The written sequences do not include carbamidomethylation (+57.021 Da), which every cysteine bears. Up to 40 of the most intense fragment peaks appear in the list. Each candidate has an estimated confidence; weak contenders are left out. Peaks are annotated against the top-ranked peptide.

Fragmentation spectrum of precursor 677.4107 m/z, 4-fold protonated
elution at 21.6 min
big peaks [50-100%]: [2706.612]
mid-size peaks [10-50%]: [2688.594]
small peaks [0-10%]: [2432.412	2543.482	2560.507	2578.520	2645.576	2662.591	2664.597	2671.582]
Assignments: 2432.412 = b22; 2543.482 = b23-NH3; 2560.507 = b23; 2706.612 = parent
Possible peptides:
1. LRVRGQHTKTTGRRGRTVGVSKKK, low, 60%
2. another sequence or form, low, 40%

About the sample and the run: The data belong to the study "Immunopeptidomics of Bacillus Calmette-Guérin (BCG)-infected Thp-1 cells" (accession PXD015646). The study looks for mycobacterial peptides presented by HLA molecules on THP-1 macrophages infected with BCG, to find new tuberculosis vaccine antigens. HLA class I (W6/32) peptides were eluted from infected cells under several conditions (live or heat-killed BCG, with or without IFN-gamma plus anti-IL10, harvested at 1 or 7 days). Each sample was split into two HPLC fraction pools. Recorded for this sample: organism: Homo sapiens infected with Mycobacterium bovis BCG; strain: THP-1; material: macrophage-like cells (PMA-differentiated); treatment: infection with BCG-GFP; extract: HLA class I-bound peptides (W6/32 immunoprecipitation); fraction: pooled odd HPLC fractions. The peptides were measured without protease digestion. Which instrument? Orbitrap Fusion Lumos.